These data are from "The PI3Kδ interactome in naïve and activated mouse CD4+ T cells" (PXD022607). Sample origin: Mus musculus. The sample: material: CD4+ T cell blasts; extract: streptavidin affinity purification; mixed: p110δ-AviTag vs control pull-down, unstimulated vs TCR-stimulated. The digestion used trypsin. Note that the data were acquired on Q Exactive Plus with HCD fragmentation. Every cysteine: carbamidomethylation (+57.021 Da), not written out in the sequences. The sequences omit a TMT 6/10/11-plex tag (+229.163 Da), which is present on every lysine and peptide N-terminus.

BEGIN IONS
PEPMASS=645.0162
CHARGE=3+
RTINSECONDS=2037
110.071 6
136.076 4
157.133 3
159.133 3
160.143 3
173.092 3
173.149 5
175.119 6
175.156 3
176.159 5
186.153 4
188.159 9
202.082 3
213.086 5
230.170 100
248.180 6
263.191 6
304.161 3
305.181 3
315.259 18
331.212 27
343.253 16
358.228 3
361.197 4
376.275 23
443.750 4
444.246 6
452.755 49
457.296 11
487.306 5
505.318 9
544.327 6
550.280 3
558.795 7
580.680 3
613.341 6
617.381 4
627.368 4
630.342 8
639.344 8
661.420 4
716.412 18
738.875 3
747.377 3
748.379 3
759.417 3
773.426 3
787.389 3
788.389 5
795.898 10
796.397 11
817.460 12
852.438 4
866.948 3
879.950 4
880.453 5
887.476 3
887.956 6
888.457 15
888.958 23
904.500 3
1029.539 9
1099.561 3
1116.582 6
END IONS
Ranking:
1. INSTATPDQDREK, firm
Modified residues: only the fixed ones
Calculated mass: 1932.0318 Da
Mass error: -2.6 ppm
Share of listed intensity explained: 70%
Organism: Mus musculus
Annotated peaks: internal TA = 173.092 | internal NS = 202.082 | internal PD = 213.086 | tag ion = 230.170 | a1 = 315.259 | y3²⁺ = 331.212 | b1 = 343.253 | y1 = 376.275 | y5-H2O²⁺ = 443.750 | y5-NH3²⁺ = 444.246 | y5²⁺ = 452.755 | b2 = 457.296 | y2-H2O = 487.306 | y2 = 505.318 | b3 = 544.327 | y7-NH3²⁺ = 550.280 | y7²⁺ = 558.795 | b4-H2O = 627.368 | prec-NH3³⁺ = 639.344 | y3 = 661.420 | b5 = 716.412 | y11²⁺ = 738.875 | y4-NH3 = 759.417 | y12-NH3²⁺ = 787.389 | y12²⁺ = 795.898 | y12²⁺ M+1 = 796.397 | b6 = 817.460 | y5-NH3 = 887.476 | y5 = 904.500 | b8 = 1029.539 | y7-NH3 = 1099.561 | y7 = 1116.582